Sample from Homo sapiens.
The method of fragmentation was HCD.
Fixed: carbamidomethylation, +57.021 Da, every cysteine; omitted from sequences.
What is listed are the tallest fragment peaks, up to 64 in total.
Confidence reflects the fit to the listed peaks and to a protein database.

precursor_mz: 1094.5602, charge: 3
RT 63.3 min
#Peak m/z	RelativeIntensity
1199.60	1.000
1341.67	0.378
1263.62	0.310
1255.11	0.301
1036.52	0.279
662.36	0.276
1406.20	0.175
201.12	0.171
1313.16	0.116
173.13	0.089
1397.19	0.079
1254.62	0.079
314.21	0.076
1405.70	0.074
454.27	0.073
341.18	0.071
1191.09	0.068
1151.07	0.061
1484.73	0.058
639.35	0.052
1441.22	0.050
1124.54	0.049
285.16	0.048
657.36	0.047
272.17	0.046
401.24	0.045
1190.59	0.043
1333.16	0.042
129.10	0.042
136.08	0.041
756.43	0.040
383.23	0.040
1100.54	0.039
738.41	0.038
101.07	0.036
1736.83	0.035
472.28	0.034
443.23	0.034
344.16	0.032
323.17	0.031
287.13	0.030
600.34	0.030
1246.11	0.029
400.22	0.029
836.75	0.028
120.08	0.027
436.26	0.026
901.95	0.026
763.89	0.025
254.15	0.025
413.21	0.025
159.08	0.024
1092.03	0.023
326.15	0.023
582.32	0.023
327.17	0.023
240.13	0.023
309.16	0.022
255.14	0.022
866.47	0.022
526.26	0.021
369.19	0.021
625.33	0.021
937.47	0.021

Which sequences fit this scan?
{"SLLSAQGVQPTQPTAFEFVRPYSDYLNPR": 0.99}

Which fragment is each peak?
| m/z | ion |
|---|---|
| 1199.60 | y20(2+) |
| 1341.67 | y23(2+) |
| 1263.62 | y21(2+) |
| 1255.11 | y21-NH3(2+) |
| 1036.52 | y17(2+) |
| 662.36 | y5 |
| 1406.20 | y24(2+) M+1 |
| 201.12 | b2 |
| 1313.16 | y22(2+) |
| 173.13 | a2 |
| 1397.19 | y24-NH3(2+) |
| 1254.62 | y21-H2O(2+) |
| 314.21 | b3 |
| 1405.70 | y24(2+) |
| 454.27 | b5-H2O |
| 1191.09 | y20-NH3(2+) |
| 1151.07 | y19(2+) |
| 1484.73 | y26(2+) |
| 639.35 | b7-H2O |
| 1441.22 | y25(2+) |
| 1124.54 | y9 |
| 285.16 | int QGV |
| 657.36 | b7 |
| 272.17 | y2 |
| 401.24 | b4 |
| 1190.59 | y20-H2O(2+) |
| 1333.16 | y23-NH3(2+) |
| 136.08 | imm. Y |
| 756.43 | b8 |
| 383.23 | b4-H2O |
| 1100.54 | y18(2+) |
| 738.41 | b8-H2O |
| 101.07 | imm. Q |
| 472.28 | b5 |
| 344.16 | int SAQG |
| 323.17 | y5-NH3(2+) |
| 287.13 | int SAQ |
| 600.34 | b6 |
| 400.22 | int LSAQ |
| 120.08 | imm. F |
| 901.95 | y14(2+) |
| 763.89 | y12(2+) |
| 413.21 | int QGVQ |
| 159.08 | int SA |
| 1092.03 | y18-NH3(2+) |
| 582.32 | b6-H2O |
| 327.17 | int QPT |
| 309.16 | int QPT-H2O |
| 255.14 | y2-NH3 |
| 866.47 | b9-H2O |
| 369.19 | y3-NH3 |
| 937.47 | y15(2+) |

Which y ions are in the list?
y2, y5, y9, y12, y14, y15, y17, y18, y19, y20, y21, y22, y23, y24, y25 and y26.

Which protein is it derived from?
Cyclin-T1 (CCNT1, O60563), residues 666 to 694.

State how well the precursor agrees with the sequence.
The computed m/z is 1094.5578; the error is therefore +2.2 ppm.